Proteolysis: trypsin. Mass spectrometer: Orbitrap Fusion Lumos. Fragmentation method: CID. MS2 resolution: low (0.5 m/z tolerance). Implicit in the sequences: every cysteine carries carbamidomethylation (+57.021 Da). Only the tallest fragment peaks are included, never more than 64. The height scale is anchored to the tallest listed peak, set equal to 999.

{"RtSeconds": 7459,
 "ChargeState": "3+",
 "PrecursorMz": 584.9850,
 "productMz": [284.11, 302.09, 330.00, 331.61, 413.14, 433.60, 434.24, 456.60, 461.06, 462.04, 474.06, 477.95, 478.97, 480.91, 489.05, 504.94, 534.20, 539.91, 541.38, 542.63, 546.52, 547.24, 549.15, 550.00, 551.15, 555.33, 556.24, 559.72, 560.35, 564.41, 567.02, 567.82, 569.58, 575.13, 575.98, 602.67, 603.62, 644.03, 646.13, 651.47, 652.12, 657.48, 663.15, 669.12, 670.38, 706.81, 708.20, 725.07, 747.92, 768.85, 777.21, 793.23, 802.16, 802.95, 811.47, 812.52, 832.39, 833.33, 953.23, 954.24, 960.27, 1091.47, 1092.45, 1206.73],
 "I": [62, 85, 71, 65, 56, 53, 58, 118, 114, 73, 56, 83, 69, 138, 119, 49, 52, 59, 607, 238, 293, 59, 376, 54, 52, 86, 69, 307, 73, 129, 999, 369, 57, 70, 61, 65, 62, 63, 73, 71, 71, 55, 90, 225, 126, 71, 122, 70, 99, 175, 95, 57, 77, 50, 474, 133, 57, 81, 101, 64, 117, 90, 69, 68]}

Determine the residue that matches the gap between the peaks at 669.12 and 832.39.
The residue mass of tyrosine (Y) is 163.06, which matches the gap of 163.27.

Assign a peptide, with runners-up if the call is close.
TVIELIYQMLSDSKL (secure, 99%)

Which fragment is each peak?
y3-NH3+ (330.00), y6++ (331.61), y8++ (461.06), b8++ (480.91), b9++ (546.52), y5+ (549.15), y5+ iso1 (550.00), b10++ (602.67), b6+ (669.12), y13++ (777.21), y7+ (793.23), b14++ (811.47), b7+ (832.39), b8+ (960.27), b9+ (1091.47), b9+ iso1 (1092.45)

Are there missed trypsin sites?
1, located after K14.